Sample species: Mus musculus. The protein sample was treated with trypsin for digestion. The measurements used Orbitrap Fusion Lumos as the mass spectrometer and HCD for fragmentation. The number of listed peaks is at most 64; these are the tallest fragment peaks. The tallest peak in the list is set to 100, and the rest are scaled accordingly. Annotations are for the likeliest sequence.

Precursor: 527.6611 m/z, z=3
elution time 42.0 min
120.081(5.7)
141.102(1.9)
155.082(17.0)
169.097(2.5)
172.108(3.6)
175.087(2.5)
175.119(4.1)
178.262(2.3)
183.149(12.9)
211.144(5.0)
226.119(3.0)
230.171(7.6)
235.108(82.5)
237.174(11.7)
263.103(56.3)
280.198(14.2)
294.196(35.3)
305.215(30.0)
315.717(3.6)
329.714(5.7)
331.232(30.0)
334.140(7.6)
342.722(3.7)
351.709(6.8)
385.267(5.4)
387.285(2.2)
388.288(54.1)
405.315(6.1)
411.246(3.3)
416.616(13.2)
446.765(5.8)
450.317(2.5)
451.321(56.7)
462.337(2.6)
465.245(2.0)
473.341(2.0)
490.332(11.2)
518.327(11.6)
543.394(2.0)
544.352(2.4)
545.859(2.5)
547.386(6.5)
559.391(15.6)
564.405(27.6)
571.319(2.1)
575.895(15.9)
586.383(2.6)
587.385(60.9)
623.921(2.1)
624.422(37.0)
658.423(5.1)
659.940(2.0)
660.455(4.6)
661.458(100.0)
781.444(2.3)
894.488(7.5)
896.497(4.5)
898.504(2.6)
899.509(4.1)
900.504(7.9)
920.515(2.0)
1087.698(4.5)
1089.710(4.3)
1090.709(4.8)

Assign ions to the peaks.
661.458 (y(3)), 235.108 (a(2)), 587.385 (internal PGK[TMTpro]), 451.321 (y(1)), 263.103 (b(2)), 624.422 (y(6)++), 331.232 (y(3)++), 305.215 (cleaved tag), 564.405 (y(2)), 155.082 (internal PG), 575.895 (y(5)++), 416.616 (y(6)+++), 183.149 (internal PL-CO), 490.332 (internal GK[TMTpro]), 334.140 (b(3)), 547.386 (y(4)++), 120.081 (immonium F), 658.423 (internal APGK[TMTpro]), 211.144 (internal PL), 226.119 (internal APG), 462.337 (internal GK[TMTpro]-CO), 169.097 (internal AP), 920.515 (b(6)), 659.940 (y(7)++), 141.102 (internal AP-CO)

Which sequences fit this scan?
- DFAPGK[TMTpro]PLK[TMTpro] [99%]